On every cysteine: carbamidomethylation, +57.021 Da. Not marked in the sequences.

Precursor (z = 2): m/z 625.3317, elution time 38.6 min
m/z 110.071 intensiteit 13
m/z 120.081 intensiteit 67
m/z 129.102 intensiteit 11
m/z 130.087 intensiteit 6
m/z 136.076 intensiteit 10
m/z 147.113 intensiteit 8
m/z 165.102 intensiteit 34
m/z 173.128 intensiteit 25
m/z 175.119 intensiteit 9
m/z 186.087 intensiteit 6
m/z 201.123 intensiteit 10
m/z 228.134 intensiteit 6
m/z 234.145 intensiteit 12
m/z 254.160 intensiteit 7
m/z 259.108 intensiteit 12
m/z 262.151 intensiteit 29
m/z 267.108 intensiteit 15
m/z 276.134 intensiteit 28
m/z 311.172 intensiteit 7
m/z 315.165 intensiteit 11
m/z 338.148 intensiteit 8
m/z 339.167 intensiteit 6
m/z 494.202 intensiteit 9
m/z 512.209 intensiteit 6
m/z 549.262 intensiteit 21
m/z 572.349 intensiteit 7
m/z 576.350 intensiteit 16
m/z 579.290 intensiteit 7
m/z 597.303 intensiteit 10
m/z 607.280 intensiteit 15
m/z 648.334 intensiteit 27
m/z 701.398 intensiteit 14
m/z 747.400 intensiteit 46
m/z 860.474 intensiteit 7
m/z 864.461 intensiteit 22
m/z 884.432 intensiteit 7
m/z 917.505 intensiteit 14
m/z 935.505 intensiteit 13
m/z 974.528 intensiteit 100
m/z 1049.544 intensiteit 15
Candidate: FQGGIVVATDSR, probability 0.99
Modified residues: none | Formula: C54H88N16O18 | Monoisotopic mass: 1248.6463 Da | Intensity explained: 55% | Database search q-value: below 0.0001 | Taxon: Sordaria macrospora | Precursor neutral mass: 1248.649 Da
Peak assignments:
mz,ion
175.119,y1+
262.151,y2+
549.262,y5+
648.334,y6+
747.400,y7+
917.505,y9+
974.528,y10+
276.134,b2+
701.398,b7+
259.108,b2-NH3+
186.087,internal QG
228.134,internal GGI
120.081,F immonium

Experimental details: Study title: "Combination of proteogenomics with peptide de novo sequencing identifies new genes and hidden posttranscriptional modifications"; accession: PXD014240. The material is from Sordaria macrospora. Protein digestion was performed with trypsin.